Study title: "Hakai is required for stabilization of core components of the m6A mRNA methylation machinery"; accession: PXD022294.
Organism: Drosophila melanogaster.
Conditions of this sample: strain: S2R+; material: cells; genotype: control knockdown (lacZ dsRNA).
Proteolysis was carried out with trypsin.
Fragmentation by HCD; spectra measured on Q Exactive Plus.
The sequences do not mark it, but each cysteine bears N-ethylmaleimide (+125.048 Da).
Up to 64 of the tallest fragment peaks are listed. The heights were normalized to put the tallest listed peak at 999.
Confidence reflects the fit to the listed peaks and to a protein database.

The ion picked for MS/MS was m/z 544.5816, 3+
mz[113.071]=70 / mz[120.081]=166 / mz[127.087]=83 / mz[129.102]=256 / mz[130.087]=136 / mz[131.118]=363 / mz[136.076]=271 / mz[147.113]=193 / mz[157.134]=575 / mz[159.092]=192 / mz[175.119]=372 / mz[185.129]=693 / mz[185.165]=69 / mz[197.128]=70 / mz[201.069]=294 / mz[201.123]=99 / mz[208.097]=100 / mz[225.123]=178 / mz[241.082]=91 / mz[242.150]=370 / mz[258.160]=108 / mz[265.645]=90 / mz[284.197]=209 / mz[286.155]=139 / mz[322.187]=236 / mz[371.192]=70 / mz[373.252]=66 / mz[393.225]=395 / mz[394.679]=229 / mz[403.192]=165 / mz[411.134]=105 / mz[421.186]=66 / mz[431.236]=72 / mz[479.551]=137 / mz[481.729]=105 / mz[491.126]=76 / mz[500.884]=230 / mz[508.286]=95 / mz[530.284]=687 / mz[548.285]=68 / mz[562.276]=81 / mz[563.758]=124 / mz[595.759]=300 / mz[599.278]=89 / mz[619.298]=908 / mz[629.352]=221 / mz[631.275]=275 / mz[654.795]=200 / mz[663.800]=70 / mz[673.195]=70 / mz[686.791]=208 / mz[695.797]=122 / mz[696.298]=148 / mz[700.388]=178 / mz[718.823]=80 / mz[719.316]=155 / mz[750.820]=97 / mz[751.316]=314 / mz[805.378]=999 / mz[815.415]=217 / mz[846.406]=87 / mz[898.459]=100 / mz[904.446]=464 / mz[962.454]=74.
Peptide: IQEACM(ox)DAVHAFR (confidence 99%)
Error: -0.1 ppm | Share of listed intensity explained: 39% | Backbone bonds with an ion: 11 of 12 | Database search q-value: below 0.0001 | Protein match: Importin-9 (Ipo9, Q9VGP4) | Protein positions: 440-452 | Residues whose order the peaks leave open: I1-Q2
Matched peaks: 120.081 is F immonium, 175.119 is y1, 225.123 is b2-NH3, 242.150 is b2, 265.645 is y4++, 322.187 is y2, 371.192 is b3, 393.225 is y3, 421.186 is y10+++, 481.729 is y8++, 491.126 is int CM(ox)D, 530.284 is y4, 563.758 is y9-CH4SO++, 595.759 is y9++, 599.278 is y10-CH4SO++, 629.352 is y5, 631.275 is y10++, 663.800 is y11-CH4SO++, 686.791 is y11-H2O++, 695.797 is y11++, 696.298 is y11++ isotope, 700.388 is y6, 750.820 is y12-H2O++, 751.316 is y12-NH3++, 815.415 is y7, 898.459 is y8-CH4SO, 962.454 is y8
Another precursor seems to contribute: AIVWGMQQR/2 at m/z 544.79, with 185.129 is b2, 284.197 is b3, 431.236 is y3, 562.276 is y4, 619.298 is y5, 805.378 is y6, 904.446 is y7